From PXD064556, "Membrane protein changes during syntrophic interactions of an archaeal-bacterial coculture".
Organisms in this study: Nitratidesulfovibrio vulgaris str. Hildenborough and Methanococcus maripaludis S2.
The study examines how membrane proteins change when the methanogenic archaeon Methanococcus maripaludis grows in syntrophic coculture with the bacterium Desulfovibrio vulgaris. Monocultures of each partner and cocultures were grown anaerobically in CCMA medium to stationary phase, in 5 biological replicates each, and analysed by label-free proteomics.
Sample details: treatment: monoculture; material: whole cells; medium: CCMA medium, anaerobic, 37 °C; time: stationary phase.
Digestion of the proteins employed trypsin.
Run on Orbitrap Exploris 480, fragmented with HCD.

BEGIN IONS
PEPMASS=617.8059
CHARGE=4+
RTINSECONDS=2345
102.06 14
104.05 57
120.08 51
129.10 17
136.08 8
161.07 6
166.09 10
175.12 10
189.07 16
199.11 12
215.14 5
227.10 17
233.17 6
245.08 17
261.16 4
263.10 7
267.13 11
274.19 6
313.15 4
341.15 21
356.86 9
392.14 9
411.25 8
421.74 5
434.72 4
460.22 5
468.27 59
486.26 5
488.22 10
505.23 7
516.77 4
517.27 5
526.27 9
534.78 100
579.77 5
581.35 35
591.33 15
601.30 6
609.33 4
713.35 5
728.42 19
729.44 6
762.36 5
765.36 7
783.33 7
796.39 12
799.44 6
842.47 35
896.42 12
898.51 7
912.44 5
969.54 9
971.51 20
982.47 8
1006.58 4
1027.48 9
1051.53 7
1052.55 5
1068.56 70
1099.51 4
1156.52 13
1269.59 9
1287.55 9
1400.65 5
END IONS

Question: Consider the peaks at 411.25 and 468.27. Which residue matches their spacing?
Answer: The gap is 57.02, which matches glycine (G), residue mass 57.02.

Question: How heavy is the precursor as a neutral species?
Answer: The value is 2467.194 Da, the product of (m/z − 1.00728) and 4.

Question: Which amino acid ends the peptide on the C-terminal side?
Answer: R, arginine.

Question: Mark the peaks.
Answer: 102.06 Imm-E, 104.05 Imm-M, 120.08 Imm-F, 136.08 Imm-Y, 161.07 a2, 175.12 y1, 189.07 b2, 199.11 internal PE-CO, 227.10 internal PE, 233.17 internal LF-CO, 245.08 internal DE, 261.16 internal LF, 263.10 internal FD, 274.19 y2, 341.15 internal PEN, 356.86 y9+++, 392.14 internal FDE, 411.25 y3, 421.74 y7++, 468.27 y4, 486.26 y8++, 488.22 internal PENF, 505.23 internal ELFD, 526.27 y9-NH3++, 534.78 y9++, 579.77 b10++, 581.35 y5, 591.33 y10++, 601.30 internal PENFI, 713.35 y12++, 728.42 y6, 765.36 b20+++, 783.33 b7, 842.47 y7, 896.42 b8, 971.51 y8, 1051.53 y9-NH3, 1068.56 y9, 1287.55 b11, 1400.65 b12

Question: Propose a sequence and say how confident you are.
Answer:
- MGSSYKELFDELPENFIGHVR, probability 99%

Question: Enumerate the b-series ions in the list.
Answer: b2, b7, b8, b10, b11, b12 and b20.

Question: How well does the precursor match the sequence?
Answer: Theoretical m/z 617.8033; mass error +4.2 ppm.

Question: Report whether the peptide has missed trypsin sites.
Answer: 1, namely after K6.

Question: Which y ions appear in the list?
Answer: y1, y2, y3, y4, y5, y6, y7, y8, y9, y10 and y12.